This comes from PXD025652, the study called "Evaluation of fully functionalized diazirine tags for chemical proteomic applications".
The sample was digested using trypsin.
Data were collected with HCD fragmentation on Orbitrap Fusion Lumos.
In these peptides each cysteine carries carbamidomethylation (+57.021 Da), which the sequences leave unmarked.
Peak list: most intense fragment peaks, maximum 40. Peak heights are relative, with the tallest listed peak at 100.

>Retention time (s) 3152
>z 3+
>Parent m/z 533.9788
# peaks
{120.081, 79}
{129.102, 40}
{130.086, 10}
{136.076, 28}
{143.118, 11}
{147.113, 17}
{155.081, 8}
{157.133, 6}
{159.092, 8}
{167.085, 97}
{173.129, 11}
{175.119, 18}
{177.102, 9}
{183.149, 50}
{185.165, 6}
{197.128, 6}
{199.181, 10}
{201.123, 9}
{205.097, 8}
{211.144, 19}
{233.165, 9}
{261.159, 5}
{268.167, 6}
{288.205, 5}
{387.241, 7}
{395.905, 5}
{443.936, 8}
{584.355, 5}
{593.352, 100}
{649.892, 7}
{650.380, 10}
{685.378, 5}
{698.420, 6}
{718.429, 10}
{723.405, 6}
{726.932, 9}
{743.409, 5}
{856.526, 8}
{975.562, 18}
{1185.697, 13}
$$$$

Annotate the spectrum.
| m/z | ion |
|---|---|
| 120.081 | immonium F |
| 129.102 | y1-H2O |
| 130.086 | y1-NH3 |
| 147.113 | y1 |
| 155.081 | internal GP |
| 159.092 | immonium W |
| 173.129 | internal SL-CO |
| 177.102 | a2 |
| 183.149 | internal PI-CO |
| 201.123 | internal SL |
| 205.097 | b2 |
| 211.144 | internal PI |
| 268.167 | internal GPI |
| 593.352 | y11²⁺ |
| 649.892 | y12²⁺ |
| 698.420 | y13²⁺ |
| 718.429 | y6 |
| 726.932 | y14²⁺ |
| 975.562 | y9 |
| 1185.697 | y11 |

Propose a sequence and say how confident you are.
FGPIPLGSLGWKTVK, probability 99%

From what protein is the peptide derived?
NADH dehydrogenase [ubiquinone] 1 alpha subcomplex subunit 9, mitochondrial (NDUFA9, Q16795), residues 223 to 237.

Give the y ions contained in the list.
y1, y6, y9, y11, y12, y13 and y14.